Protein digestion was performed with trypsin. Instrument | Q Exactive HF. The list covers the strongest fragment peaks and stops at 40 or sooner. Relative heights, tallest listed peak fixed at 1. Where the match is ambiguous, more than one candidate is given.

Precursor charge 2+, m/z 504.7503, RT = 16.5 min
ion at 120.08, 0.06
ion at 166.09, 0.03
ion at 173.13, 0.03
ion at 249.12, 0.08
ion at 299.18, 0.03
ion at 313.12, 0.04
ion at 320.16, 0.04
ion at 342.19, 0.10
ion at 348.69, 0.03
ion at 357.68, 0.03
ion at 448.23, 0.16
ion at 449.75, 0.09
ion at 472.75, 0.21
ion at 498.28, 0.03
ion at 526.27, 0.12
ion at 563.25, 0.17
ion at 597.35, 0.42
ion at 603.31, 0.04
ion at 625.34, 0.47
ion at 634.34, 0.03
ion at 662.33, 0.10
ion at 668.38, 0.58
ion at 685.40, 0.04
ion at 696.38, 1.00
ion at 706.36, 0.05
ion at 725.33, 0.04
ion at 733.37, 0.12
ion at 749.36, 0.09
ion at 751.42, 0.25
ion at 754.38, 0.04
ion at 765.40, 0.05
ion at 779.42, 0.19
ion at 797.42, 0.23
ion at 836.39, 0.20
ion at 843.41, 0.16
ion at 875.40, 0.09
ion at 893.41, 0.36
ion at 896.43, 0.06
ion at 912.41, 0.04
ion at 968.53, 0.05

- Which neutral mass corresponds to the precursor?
  1007.486 Da, from (m/z − 1.00728) × 2.

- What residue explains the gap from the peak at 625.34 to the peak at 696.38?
  The observed gap, 71.04, agrees with the residue mass of alanine (A), 71.04.

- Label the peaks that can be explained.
  696.38 b7 | 668.38 a7 | 625.34 b6 | 597.35 a6 | 472.75 parent-CH4SO^2 | 779.42 b8-CH4SO | 843.41 b8 | 526.27 b5 | 342.19 b3 | 249.12 y2-CH4SO | 120.08 imm F | 313.12 y2 | 603.31 y6-CH4SO | 320.16 y3-CH4SO | 166.09 y1 | 348.69 b7^2 | 498.28 a5

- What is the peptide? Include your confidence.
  {"ANRPSVAM(+15.99)F": "99%"}

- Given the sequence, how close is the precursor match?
  m/z calculated: 504.7502. Resulting error: +0.2 ppm.

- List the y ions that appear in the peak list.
  y1 and y2.